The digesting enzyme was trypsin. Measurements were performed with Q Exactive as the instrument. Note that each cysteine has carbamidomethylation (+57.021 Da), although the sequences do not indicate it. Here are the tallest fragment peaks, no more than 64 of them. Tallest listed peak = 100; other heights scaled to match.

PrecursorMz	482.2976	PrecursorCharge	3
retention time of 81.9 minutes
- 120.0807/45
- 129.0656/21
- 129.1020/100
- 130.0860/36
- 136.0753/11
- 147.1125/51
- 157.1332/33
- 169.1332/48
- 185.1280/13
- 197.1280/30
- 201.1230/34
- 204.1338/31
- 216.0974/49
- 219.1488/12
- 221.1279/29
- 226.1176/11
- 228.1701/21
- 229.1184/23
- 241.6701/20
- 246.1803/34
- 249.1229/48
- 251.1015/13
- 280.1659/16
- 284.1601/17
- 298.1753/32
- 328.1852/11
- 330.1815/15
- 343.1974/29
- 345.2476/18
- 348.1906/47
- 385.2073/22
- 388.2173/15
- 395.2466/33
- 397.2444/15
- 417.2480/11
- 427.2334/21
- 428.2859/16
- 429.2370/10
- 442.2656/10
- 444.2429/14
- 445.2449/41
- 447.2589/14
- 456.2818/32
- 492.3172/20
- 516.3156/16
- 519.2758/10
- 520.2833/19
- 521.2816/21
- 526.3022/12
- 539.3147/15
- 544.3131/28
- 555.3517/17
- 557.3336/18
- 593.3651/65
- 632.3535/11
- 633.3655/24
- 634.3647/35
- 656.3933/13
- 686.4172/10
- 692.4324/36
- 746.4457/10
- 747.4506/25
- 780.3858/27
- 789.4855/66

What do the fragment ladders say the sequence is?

Precursor record: m/z 482.2976 | charge 3+ | neutral mass 1443.871 Da.

y series, read from the C-terminus, beginning at water plus a proton (19.018):
y1 147.1125: +128.0947 = K
y2 246.1803: +99.0678 = V
y3 345.2476: +99.0673 = V
y4 492.3172: +147.0696 = F
y5 593.3651: +101.0479 = T
y6 692.4324: +99.0673 = V
y7 789.4855: +97.0531 = P
Going from the last y ion to the whole peptide (MH+): 655.39 = a stretch of undetermined residues

b ions read from the N-terminal end; the starting point is a proton (1.007):
b2 228.1701: +227.1628 = a gap, perhaps K + V
b3 343.1974: +115.0273 = D
b4 456.2818: +113.0844 = L/I
b5 555.3517: +99.0699 = V
b6 656.3933: +101.0416 = T

Putting the steps together: {227.1628}DLVTPVTFVVK. This is not a full sequence. Any L could be I.

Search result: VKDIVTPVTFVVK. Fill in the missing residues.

- VK: calculated 227.163, observed 227.1628
Peptide mass: 1443.870 Da (calculated).

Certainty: 0.99
Labelled peaks: 129.1020 y1-H2O, 789.4855 y7, 593.3651 y5, 147.1125 y1, 348.1906 internal VTF, 120.0807 F immonium, 445.2449 internal PVTF, 130.0860 y1-NH3, 692.4324 y6, 246.1803 y2, 395.2466 y7^2, 456.2818 b4, 298.1753 internal VTP, 343.1974 b3, 544.3131 internal PVTFV, 228.1701 b2, 492.3172 y4, 345.2476 y3, 555.3517 b5, 428.2859 a4, 280.1659 internal VTP-H2O, 330.1815 internal VTF-H2O, 397.2444 internal VTPV, 447.2589 internal VTFV, 656.3933 b6, 328.1852 internal DIV, 429.2370 internal DIVT